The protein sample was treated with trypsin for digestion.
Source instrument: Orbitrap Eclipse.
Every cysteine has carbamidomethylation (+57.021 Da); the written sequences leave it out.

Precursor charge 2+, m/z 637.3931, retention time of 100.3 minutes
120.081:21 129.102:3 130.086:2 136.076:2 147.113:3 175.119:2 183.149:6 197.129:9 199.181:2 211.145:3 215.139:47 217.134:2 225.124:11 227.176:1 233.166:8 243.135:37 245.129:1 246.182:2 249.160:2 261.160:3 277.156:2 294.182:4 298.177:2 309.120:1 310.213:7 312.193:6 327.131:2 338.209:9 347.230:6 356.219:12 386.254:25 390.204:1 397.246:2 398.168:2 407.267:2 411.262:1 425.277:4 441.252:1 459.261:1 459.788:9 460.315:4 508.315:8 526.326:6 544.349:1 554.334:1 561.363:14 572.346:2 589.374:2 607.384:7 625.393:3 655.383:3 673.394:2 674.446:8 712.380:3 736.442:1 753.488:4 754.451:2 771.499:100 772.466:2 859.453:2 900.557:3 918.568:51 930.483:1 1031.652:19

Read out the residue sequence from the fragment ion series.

The precursor appears at m/z 637.3931 with charge 2+; its neutral mass is 1272.772 Da.

y series from the C-terminal end, starting value H2O + H+ (19.018):
y1 147.113: +128.095 = K
y2 246.182: +99.069 = V
y3 347.230: +101.048 = T
y4 460.315: +113.085 = L/I
y5 561.363: +101.048 = T
y6 674.446: +113.083 = L/I
y7 771.499: +97.053 = P
y8 918.568: +147.069 = F
y9 1031.652: +113.084 = L/I
From the last y ion up to MH+: 242.13 = a mass that would fit E + L/I, or K + N

b fragments, read from the N-terminus, starting with one proton (1.007):
b2 243.135: +242.128 = a mass that would fit E + L/I, or K + N
b3 356.219: +113.084 = L/I

Together the steps give <242.128>LFPLTLTVK, with each open stretch written as its mass. L stands for leucine or isoleucine, which have the same mass.

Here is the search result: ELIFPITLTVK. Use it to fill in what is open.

242.128 Da is EL, whose residues add up to 242.127.
Peptide mass: 1272.769 Da (calculated).

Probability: 99%
Matched peaks:
y7: 771.499
y8: 918.568
a2: 215.139
b2: 243.135
y7(2+): 386.254
imm(F): 120.081
y9: 1031.652
y5: 561.363
b3: 356.219
b2-18: 225.124
b3-18: 338.209
y8(2+): 459.788
y6: 674.446
int. IF-28: 233.166
int. PITLT: 526.326
int. PIT: 312.193
y3: 347.230
int. PI-28: 183.149
y4: 460.315
int. PITL: 425.277
int. PIT-18: 294.182
y7-18: 753.488
int. IF: 261.160
y1-18: 129.102
int. PI: 211.145
int. PITLTV: 625.393
y8-18: 900.557
y1: 147.113
int. LI-28: 199.181
int. FP-28: 217.134
y2: 246.182
y1-17: 130.086
int. FPIT: 459.261
int. LI: 227.176
int. FP: 245.129